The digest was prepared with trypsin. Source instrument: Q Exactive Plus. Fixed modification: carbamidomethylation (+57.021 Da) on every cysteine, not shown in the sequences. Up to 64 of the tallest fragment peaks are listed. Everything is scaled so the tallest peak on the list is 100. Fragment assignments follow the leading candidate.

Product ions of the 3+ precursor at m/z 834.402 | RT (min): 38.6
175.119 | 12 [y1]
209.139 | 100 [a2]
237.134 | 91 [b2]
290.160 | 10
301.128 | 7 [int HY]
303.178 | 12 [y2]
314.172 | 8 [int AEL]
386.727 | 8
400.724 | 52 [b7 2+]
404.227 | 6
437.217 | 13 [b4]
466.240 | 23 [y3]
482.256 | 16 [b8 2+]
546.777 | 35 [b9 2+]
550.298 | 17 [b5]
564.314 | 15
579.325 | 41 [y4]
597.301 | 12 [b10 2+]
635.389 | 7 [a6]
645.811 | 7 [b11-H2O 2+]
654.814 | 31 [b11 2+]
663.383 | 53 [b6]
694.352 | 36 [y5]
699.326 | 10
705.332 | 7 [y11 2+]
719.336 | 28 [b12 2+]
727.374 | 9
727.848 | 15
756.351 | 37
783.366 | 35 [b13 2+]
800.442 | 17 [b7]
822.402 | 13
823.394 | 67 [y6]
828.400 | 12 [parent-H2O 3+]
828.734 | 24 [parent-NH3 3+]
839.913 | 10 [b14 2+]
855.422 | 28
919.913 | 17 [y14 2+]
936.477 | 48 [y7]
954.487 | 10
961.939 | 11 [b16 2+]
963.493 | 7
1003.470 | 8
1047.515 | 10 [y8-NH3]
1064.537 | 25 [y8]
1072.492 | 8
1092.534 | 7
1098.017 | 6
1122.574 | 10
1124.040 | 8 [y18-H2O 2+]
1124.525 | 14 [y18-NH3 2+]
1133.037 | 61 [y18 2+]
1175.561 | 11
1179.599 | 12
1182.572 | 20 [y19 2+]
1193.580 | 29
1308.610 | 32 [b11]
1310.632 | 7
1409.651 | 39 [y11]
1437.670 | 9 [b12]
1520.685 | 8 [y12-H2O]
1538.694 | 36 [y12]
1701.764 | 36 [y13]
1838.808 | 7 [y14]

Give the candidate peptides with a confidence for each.
#1 HVAELLHYETDEQLEDLYQR | very high, 99%

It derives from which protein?
Eukaryotic translation initiation factor 2 subunit 1 (NEZAVI_LOCUS2170, A0A9P0E2B6), residues 115 to 134; the same sequence is also encoded elsewhere (other genes: 1).

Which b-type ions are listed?
b2, b4, b5, b6, b7, b8, b9, b10, b11, b12, b13, b14 and b16.

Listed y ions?
y1, y2, y3, y4, y5, y6, y7, y8, y11, y12, y13, y14, y18 and y19.